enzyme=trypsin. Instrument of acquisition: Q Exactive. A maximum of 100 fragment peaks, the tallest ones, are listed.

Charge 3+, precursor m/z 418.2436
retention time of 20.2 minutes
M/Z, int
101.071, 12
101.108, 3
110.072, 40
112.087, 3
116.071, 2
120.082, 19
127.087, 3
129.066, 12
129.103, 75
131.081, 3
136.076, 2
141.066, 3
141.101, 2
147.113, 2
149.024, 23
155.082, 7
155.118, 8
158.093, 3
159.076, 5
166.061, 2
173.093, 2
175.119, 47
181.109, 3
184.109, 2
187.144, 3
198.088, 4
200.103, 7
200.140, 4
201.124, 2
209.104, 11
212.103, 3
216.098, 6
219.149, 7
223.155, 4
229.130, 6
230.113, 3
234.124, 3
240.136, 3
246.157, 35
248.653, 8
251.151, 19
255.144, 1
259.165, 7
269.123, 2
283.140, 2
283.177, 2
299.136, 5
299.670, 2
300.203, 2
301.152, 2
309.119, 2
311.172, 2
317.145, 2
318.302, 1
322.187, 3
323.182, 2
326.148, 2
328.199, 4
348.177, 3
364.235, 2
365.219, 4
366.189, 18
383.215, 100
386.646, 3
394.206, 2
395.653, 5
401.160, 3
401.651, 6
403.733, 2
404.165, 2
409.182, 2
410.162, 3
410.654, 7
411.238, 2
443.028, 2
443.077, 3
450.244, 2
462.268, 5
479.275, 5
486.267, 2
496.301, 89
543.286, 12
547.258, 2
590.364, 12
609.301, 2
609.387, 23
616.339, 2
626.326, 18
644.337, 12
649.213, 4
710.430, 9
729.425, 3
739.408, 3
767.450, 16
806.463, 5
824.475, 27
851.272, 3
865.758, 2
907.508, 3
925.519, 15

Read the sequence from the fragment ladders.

The precursor at m/z 418.2436, charge 3+, has a neutral mass of 1251.709 Da.

y ladder, starting at 19.018 for water plus a proton, read from the C-terminus:
y1 175.119: +156.101 = R
y2 246.157: +71.038 = A
y3 383.215: +137.058 = H
y4 496.301: +113.086 = L/I
y5 609.387: +113.086 = L/I
y6 710.430: +101.043 = T
y7 767.450: +57.020 = G
y8 824.475: +57.025 = G
y9 925.519: +101.044 = T
From the last y ion up to MH+: 327.20 = a gap of unknown composition

The b ladder begins at 1.007 (a proton) and is read from the N-terminus:
b2 200.140: +199.133 = possibly A + K (order not shown)
b ion 328.199: +128.059 = possibly Q, or A + G (order not shown)
b ion 486.267: +158.068 = possibly A + S, or G + T (order not shown)
b ion 543.286: +57.019 = G
b ion 644.337: +101.051 = T

Sequence with mass gaps: <gap 199.133><gap 128.059>TGGTLLHAR. I and L are not distinguished.

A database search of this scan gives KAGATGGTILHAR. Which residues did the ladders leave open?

199.133 = KA (calculated 199.132)
128.059 = GA (calculated 128.059)
Its calculated mass is 1251.705 Da, and the precursor gives 1251.709.

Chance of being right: 99%
What each peak is: 101.07 internal AG-CO, 101.11 a(1)+, 110.07 imm. H, 112.09 imm. R-NH3, 129.07 internal AG, 131.08 internal TG-CO, 141.07 internal TG-H2O, 155.08 internal AT-H2O, 158.09 y(1)-NH3+, 159.08 internal TG, 173.09 internal AT, 175.12 y(1)+, 181.11 internal HA-CO, 198.09 internal TGG-H2O, 200.10 internal AGA, 200.14 b(2)+, 209.10 internal HA, 212.10 internal GAT-H2O, 216.10 internal TGG, 223.16 internal LH-CO, 229.13 y(2)-NH3+, 230.11 internal GAT, 240.14 b(3)-NH3+, 246.16 y(2)+, 248.65 y(4)++, 251.15 internal LH, 300.20 a(4)+, 301.15 internal AGAT, 311.17 b(4)-NH3+, 317.15 internal TGGT, 322.19 internal LHA, 328.20 b(4)+, 364.24 internal ILH, 366.19 y(3)-NH3+, 383.22 y(3)+, 403.73 y(8)-H2O++, 411.24 b(5)-H2O+, 479.28 y(4)-NH3+, 486.27 b(6)+, 496.30 y(4)+, 543.29 b(7)+, 609.39 y(5)+, 616.34 a(8)+, 626.33 b(8)-H2O+, 644.34 b(8)+, 710.43 y(6)+, 739.41 b(9)-H2O+, 767.45 y(7)+, 806.46 y(8)-H2O+, 824.48 y(8)+, 907.51 y(9)-H2O+, 925.52 y(9)+